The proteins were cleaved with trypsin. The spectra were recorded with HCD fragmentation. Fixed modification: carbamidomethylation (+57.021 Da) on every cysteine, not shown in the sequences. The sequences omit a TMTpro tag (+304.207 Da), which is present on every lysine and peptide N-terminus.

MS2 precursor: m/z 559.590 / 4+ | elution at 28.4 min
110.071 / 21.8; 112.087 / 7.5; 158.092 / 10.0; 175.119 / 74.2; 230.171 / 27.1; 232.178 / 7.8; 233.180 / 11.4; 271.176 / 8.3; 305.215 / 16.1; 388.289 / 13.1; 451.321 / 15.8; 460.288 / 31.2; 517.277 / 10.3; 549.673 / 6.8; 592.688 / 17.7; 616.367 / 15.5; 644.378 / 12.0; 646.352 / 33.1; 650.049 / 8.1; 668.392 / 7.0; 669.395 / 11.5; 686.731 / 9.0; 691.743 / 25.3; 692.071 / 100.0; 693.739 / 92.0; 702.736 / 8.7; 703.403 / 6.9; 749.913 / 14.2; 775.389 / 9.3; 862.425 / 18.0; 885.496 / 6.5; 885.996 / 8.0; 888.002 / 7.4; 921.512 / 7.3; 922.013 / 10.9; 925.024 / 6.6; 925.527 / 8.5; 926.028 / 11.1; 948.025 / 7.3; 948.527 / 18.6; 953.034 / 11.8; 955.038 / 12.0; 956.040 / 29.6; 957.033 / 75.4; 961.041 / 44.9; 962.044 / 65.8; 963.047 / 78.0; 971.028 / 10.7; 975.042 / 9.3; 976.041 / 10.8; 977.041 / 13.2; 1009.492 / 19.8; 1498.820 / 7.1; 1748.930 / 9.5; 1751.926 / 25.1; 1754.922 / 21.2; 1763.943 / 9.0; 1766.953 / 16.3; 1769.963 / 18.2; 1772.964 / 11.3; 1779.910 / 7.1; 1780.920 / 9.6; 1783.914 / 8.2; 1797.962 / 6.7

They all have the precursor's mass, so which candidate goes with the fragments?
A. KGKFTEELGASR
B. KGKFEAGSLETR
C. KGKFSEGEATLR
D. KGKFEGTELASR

C fits best.

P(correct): 99%
Matched peaks:
112.087: R-NH3 immonium
158.092: y1-NH3
175.119: y1
271.176: y2-NH3
305.215: tag ion
460.288: y4
549.673: b7 3+
592.688: b8 3+
616.367: b9 3+
646.352: y6
650.049: b10 3+
749.913: y11 2+
775.389: y7
862.425: y8
1009.492: y9
1498.820: y11